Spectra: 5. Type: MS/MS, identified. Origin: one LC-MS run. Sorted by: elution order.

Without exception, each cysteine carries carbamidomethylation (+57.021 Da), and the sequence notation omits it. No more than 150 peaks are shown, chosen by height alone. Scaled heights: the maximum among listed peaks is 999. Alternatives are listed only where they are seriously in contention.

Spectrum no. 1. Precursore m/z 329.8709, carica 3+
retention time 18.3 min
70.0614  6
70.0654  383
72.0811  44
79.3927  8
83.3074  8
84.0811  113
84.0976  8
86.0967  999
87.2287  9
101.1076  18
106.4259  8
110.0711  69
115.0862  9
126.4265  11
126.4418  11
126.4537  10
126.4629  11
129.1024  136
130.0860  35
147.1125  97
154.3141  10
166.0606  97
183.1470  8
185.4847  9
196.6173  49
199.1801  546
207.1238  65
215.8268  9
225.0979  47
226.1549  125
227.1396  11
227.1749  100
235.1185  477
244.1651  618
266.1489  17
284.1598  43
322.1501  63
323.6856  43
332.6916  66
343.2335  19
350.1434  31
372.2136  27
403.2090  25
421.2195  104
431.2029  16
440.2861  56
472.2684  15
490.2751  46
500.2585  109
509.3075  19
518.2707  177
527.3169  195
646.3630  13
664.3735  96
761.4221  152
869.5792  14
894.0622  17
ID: LLPHSPVPK
Certainty: 99%
Theoretical neutral mass: 986.5913 Da; Explained intensity: 90%
Interpreted peaks: immonium P (70.0654) | immonium V (72.0811) | immonium K-NH3 (84.0811) | immonium L/I (86.0967) | immonium K (101.1076) | immonium H (110.0711) | y1-H2O (129.1024) | y1-NH3 (130.0860) | y1 (147.1125) | a2 (199.1801) | PH-CO internal (207.1238) | HS internal (225.0979) | y2-H2O (226.1549) | y2-NH3 (227.1396) | b2 (227.1749) | PH internal (235.1185) | y2 (244.1651) | SPV-H2O internal (266.1489) | SPV internal (284.1598) | PHS internal (322.1501) | y6-H2O++ (323.6856) | y6++ (332.6916) | y3 (343.2335) | y7-H2O++ (372.2136) | HSPV internal (421.2195) | y4 (440.2861) | y5-H2O (509.3075) | PHSPV internal (518.2707) | y5 (527.3169) | y6-H2O (646.3630) | y6 (664.3735) | y7 (761.4221)

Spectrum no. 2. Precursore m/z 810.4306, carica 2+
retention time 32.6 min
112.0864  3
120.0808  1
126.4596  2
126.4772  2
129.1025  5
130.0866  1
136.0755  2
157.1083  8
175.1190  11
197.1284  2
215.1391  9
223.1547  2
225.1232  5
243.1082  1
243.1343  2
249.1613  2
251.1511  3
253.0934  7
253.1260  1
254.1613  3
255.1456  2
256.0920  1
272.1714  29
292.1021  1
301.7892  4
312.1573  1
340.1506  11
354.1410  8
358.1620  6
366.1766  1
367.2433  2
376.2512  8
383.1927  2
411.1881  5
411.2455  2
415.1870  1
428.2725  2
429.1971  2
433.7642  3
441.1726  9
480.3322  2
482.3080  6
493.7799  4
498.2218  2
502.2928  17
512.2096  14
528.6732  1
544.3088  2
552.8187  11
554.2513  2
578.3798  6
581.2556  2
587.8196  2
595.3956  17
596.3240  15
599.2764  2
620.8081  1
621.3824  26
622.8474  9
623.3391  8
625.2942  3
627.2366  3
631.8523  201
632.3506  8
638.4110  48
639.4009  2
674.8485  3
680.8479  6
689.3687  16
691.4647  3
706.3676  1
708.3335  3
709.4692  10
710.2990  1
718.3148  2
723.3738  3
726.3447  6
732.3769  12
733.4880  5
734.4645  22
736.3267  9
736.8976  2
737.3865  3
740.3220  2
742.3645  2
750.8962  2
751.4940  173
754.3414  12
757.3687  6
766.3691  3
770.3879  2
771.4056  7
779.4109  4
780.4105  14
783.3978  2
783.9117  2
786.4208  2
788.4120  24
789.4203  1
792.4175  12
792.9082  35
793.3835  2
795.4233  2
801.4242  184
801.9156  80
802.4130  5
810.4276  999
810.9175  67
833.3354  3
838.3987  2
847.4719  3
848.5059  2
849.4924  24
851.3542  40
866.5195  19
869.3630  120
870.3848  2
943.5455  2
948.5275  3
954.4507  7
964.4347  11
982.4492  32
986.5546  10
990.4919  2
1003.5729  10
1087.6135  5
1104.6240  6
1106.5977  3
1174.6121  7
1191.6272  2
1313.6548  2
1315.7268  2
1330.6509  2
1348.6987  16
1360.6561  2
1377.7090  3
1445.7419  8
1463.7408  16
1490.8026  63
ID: ELDASTHDLPIRPR
Certainty: 99%
Theoretical neutral mass: 1618.8427 Da; Explained intensity: 86%
Interpreted peaks: immonium R-NH3 (112.0864) | y1-H2O (157.1083) | y1 (175.1190) | a2 (215.1391) | b2-H2O (225.1232) | b2 (243.1343) | HD internal (253.0934) | y2-H2O (254.1613) | y2-NH3 (255.1456) | y2 (272.1714) | b3-H2O (340.1506) | THD internal (354.1410) | b3 (358.1620) | HDL internal (366.1766) | PIR internal (367.2433) | b4-H2O (411.1881) | y3-NH3 (411.2455) | y3 (428.2725) | b4 (429.1971) | y7++ (433.7642) | STHD internal (441.1726) | LPIR internal (480.3322) | y8-NH3++ (493.7799) | b5-H2O (498.2218) | y8++ (502.2928) | y9-NH3++ (544.3088) | y9++ (552.8187) | y10-NH3++ (587.8196) | y5-NH3 (621.3824) | y11-H2O++ (622.8474) | y11-NH3++ (623.3391) | y11++ (631.8523) | y11++ isotope (632.3506) | y5 (638.4110) | b12++ (674.8485) | y12-NH3++ (680.8479) | y12++ (689.3687) | b13++ (723.3738) | a7 (726.3447) | y6-NH3 (734.4645) | b7-H2O (736.3267) | y13-H2O++ (736.8976) | y13-NH3++ (737.3865) | y6 (751.4940) | b7 (754.3414) | parent-H2O++ (801.4242) | parent-NH3++ (801.9156) | parent-NH3++ isotope (802.4130) | parent++ (810.4276) | y7-H2O (848.5059) | y7-NH3 (849.4924) | b8-H2O (851.3542) | y7 (866.5195) | b8 (869.3630) | a9 (954.4507) | b9-H2O (964.4347) | b9 (982.4492) | y8-NH3 (986.5546) | y8 (1003.5729) | y9-NH3 (1087.6135) | y9 (1104.6240) | b12 (1348.6987) | y12 (1377.7090) | b13 (1445.7419) | y13 (1490.8026)

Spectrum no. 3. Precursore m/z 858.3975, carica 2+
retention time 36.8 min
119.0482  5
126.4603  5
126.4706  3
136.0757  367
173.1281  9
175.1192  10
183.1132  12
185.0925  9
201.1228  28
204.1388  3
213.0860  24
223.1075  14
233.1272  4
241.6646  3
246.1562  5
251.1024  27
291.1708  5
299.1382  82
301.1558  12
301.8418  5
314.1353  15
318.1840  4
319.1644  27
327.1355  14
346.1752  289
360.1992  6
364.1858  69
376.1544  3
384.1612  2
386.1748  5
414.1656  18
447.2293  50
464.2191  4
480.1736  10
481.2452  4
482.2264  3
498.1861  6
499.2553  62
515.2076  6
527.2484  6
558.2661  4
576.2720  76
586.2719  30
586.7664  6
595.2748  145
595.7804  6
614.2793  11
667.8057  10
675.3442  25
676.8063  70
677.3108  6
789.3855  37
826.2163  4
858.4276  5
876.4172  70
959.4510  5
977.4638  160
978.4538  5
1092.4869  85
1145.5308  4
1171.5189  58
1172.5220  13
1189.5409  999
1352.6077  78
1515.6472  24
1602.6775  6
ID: ISYYPDTSNVESNAR
Certainty: 99%
Theoretical neutral mass: 1714.7798 Da; Explained intensity: 95%
Interpreted peaks: immonium Y (136.0757) | a2 (173.1281) | y1 (175.1192) | b2-H2O (183.1132) | PD-CO internal (185.0925) | b2 (201.1228) | PD internal (213.0860) | SY-CO internal (223.1075) | y2 (246.1562) | SY internal (251.1024) | YY-CO internal (299.1382) | PDT internal (314.1353) | YY internal (327.1355) | b3-H2O (346.1752) | y3 (360.1992) | b3 (364.1858) | SYY internal (414.1656) | y4 (447.2293) | a4 (499.2553) | PDTSN internal (515.2076) | b4 (527.2484) | y5-H2O (558.2661) | y5 (576.2720) | y11-H2O++ (586.2719) | y11-NH3++ (586.7664) | y11++ (595.2748) | y11++ isotope (595.7804) | PDTSNV internal (614.2793) | y12-H2O++ (667.8057) | y6 (675.3442) | y12++ (676.8063) | y12++ isotope (677.3108) | y7 (789.3855) | y8 (876.4172) | y9-H2O (959.4510) | y9 (977.4638) | y10 (1092.4869) | y11-H2O (1171.5189) | y11-H2O isotope (1172.5220) | y11 (1189.5409) | y12 (1352.6077)

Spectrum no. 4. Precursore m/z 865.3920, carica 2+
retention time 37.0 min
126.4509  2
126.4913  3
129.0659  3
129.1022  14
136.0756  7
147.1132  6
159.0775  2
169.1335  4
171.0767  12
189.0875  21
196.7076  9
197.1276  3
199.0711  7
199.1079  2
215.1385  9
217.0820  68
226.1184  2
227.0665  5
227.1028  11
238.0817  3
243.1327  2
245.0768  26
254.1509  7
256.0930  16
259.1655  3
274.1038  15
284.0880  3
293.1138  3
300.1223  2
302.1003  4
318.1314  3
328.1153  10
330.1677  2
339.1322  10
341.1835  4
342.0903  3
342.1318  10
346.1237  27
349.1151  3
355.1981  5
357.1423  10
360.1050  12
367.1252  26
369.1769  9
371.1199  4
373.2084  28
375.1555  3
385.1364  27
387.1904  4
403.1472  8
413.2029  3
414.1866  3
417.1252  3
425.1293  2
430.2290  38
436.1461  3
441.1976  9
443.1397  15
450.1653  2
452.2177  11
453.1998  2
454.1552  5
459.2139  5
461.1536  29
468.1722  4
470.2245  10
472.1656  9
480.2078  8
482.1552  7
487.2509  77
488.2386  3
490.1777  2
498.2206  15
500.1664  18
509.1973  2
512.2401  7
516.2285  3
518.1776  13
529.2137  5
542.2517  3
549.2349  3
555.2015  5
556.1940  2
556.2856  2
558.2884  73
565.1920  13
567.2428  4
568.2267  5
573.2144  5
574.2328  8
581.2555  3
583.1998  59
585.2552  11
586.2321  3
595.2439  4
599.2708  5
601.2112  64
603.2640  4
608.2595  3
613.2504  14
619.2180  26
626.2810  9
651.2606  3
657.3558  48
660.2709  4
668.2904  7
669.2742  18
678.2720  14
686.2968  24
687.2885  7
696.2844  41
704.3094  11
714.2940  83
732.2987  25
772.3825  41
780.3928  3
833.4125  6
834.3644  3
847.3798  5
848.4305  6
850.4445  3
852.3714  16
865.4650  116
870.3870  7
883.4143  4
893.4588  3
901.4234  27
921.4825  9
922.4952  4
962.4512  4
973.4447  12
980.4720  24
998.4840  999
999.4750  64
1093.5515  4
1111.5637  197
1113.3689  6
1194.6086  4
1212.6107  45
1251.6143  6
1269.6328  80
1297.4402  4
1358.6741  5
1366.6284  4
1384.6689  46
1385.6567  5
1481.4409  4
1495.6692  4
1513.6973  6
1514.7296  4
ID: TDEDGTLPEDVAGGPEK
Certainty: 99%
Theoretical neutral mass: 1728.7690 Da; Explained intensity: 74%
Interpreted peaks: AG internal (129.0659) | y1-H2O (129.1022) | y1 (147.1132) | GT internal (159.0775) | a2 (189.0875) | TL-H2O internal (197.1276) | b2-H2O (199.0711) | PE-CO internal (199.1079) | TL internal (215.1385) | b2 (217.0820) | DE-H2O internal (227.0665) | PE internal (227.1028) | DE internal (245.0768) | DGT-H2O internal (256.0930) | DGT internal (274.1038) | EDG-H2O internal (284.0880) | EDG internal (302.1003) | a3 (318.1314) | b3-H2O (328.1153) | DED-H2O internal (342.0903) | PED internal (342.1318) | b3 (346.1237) | y3-H2O (355.1981) | DED internal (360.1050) | y3 (373.2084) | DGTL internal (387.1904) | EDGT internal (403.1472) | y4-NH3 (413.2029) | DEDG internal (417.1252) | y4 (430.2290) | PEDV internal (441.1976) | b4-H2O (443.1397) | b4 (461.1536) | y5-NH3 (470.2245) | y5 (487.2509) | a5 (490.1777) | b5-H2O (500.1664) | b5 (518.1776) | y11++ (556.2856) | y6 (558.2884) | b6-H2O (601.2112) | b6 (619.2180) | y7 (657.3558) | a7 (704.3094) | b7-H2O (714.2940) | b7 (732.2987) | y8 (772.3825) | y9-H2O (883.4143) | y9 (901.4234) | y10-H2O (980.4720) | y10 (998.4840) | y11-H2O (1093.5515) | y11 (1111.5637) | y12-H2O (1194.6086) | y12 (1212.6107) | y13-H2O (1251.6143) | y13 (1269.6328) | y14 (1384.6689) | y15 (1513.6973)

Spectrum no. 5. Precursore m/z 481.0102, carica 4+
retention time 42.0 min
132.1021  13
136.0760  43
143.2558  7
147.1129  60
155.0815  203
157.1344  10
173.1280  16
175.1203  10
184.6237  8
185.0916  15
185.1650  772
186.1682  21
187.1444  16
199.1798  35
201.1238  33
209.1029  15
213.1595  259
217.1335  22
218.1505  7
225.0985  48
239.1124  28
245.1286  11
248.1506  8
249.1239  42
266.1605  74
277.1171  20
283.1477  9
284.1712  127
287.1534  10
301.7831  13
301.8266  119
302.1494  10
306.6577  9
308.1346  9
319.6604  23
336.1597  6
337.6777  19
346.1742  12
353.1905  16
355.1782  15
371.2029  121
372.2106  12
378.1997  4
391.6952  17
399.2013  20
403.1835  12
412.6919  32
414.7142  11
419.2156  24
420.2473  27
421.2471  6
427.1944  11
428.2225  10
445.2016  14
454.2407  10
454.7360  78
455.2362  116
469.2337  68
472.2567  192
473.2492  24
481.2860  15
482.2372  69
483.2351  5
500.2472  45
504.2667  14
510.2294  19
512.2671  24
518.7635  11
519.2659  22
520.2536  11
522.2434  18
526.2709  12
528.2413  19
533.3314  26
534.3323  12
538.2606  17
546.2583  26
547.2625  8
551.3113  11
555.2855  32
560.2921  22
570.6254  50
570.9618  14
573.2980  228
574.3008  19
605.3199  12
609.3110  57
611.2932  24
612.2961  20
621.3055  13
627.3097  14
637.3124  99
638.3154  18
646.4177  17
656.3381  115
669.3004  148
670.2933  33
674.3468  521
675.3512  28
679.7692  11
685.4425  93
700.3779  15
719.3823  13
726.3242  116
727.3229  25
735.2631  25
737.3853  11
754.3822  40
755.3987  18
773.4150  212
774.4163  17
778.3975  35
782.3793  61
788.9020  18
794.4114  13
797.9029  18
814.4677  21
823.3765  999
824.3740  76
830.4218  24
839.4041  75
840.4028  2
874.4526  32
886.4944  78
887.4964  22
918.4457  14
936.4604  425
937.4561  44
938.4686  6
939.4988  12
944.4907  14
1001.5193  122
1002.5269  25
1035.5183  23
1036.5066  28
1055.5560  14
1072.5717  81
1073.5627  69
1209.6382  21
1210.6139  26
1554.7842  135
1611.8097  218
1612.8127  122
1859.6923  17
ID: VLPGPFTHADIVTTTSHK
Certainty: 99%
Theoretical neutral mass: 1920.0105 Da; Explained intensity: 54%
Interpreted peaks: y1 (147.1129) | PG internal (155.0815) | VT-CO internal (173.1280) | a2 (185.1650) | a2 isotope (186.1682) | VT internal (201.1238) | HA internal (209.1029) | b2 (213.1595) | PF-CO internal (217.1335) | SH internal (225.0985) | TH internal (239.1124) | PF internal (245.1286) | FT internal (249.1239) | y2-H2O (266.1605) | y2 (284.1712) | y5++ (287.1534) | GPF internal (302.1494) | y6++ (337.6777) | PFT internal (346.1742) | y3-H2O (353.1905) | y3 (371.2029) | y7-H2O++ (378.1997) | PGPF internal (399.2013) | TTSH internal (427.1944) | y4-H2O (454.2407) | y4 (472.2567) | PFTH internal (483.2351) | PGPFT internal (500.2472) | y5-H2O (555.2855) | y5 (573.2980) | y5 isotope (574.3008) | y11++ (605.3199) | PGPFTH internal (637.3124) | PGPFTH internal isotope (638.3154) | y6-H2O (656.3381) | PFTHAD internal (669.3004) | y6 (674.3468) | y6 isotope (675.3512) | y7-H2O (755.3987) | y7 (773.4150) | y7 isotope (774.4163) | y15-NH3++ (797.9029) | y8 (886.4944) | y8 isotope (887.4964) | y9 (1001.5193) | y9 isotope (1002.5269) | b10 (1035.5183) | y10-NH3 (1055.5560) | y10 (1072.5717) | y11 (1209.6382) | y14 (1554.7842) | y15 (1611.8097) | y15 isotope (1612.8127)

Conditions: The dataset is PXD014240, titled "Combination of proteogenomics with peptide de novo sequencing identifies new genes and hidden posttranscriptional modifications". In terms of species, the sample is from Sordaria macrospora. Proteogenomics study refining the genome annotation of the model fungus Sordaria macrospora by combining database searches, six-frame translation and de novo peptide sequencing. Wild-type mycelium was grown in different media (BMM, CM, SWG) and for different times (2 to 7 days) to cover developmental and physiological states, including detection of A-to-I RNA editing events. The sample: strain: R19027 (wild type); genotype: wild type; genome: PRJNA391581; material: mycelium; time: 7 days; medium: BMM liquid medium; method: trypsin digestion, pH 8. Digestion was done with trypsin.